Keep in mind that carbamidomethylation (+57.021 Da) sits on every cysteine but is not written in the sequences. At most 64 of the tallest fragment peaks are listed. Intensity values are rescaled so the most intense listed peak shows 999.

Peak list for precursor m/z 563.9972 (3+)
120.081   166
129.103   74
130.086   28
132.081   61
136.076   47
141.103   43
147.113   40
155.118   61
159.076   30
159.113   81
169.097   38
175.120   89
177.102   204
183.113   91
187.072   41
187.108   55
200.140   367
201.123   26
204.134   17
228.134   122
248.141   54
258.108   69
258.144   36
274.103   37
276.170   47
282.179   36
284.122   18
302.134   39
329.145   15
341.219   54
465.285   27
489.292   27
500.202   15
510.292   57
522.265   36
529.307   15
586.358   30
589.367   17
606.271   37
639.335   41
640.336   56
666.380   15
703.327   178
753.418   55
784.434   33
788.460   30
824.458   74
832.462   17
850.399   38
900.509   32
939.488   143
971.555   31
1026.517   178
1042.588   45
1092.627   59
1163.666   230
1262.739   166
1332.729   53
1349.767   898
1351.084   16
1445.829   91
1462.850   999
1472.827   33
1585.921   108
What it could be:
* NLLSVAYKNVVGTRR - firm, 99%
Chemical formula: C74H128N24O21 | Monoisotopic mass: 1688.9686 Da | Cleavages seen: 8 of 14 | Stretches of unproven order: N1-L2, K8-V11, G12-R14
Ions assigned: 136.076 is Y immonium, 159.076 is internal GT, 159.113 is internal SV-CO, 169.097 is internal SV-H2O, 175.120 is y1+, 183.113 is internal LS-H2O, 187.108 is internal SV, 200.140 is a2+, 201.123 is internal LS, 228.134 is b2+, 258.144 is internal SVA, 341.219 is b3+, 465.285 is y8++, 489.292 is y4+, 510.292 is b5-NH3+, 666.380 is y12-H2O++, 784.434 is y7-NH3+, 1092.627 is y9+, 1163.666 is y10+, 1262.739 is y11+, 1332.729 is y12-NH3+, 1349.767 is y12+, 1445.829 is y13-NH3+, 1462.850 is y13+

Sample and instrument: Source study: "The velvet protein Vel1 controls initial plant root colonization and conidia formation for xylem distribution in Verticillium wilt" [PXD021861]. The sample was obtained from Verticillium dahliae JR2. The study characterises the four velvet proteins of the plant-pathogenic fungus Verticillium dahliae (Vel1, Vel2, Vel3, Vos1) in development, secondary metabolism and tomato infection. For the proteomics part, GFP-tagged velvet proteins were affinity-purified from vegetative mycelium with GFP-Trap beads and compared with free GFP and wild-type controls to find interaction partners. The proteins underwent trypsin digestion. Data were collected on Q Exactive HF. Fragment m/z values are singly charged equivalents where a charge could be assigned, and as recorded otherwise.